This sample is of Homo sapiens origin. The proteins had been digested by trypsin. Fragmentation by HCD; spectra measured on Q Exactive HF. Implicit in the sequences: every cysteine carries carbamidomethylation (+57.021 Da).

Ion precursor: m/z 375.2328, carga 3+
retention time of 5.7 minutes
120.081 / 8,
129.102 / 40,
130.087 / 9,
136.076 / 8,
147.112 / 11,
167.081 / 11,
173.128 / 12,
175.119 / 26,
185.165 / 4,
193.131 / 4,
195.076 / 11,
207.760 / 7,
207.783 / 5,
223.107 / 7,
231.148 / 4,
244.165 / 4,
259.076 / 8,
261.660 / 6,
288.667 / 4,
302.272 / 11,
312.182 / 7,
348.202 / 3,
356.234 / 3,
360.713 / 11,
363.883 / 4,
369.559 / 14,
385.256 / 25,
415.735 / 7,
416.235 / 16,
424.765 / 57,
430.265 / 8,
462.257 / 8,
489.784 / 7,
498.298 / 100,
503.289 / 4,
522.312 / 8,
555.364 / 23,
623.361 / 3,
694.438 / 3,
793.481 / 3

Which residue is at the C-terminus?
R, arginine.

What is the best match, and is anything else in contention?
{"KFHRPIGLR": "99%"}

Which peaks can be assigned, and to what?
- immonium F, 120.081
- y1, 175.119
- y6^2+, 356.234
- parent-NH3^3+, 369.559
- y7^2+, 424.765
- y8-NH3^2+, 489.784
- y8^2+, 498.298
- y5, 555.364
- y6-NH3, 694.438

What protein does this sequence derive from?
Ankyrin-1 (ANK1, P16157), residues 1140 to 1148.

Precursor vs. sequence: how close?
Against the calculated m/z of 375.2331, the error is -0.8 ppm.

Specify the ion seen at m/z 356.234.
You are looking at y6^2+ at m/z 356.234, which corresponds to the last 6 residues (RPIGLR), charge 2+.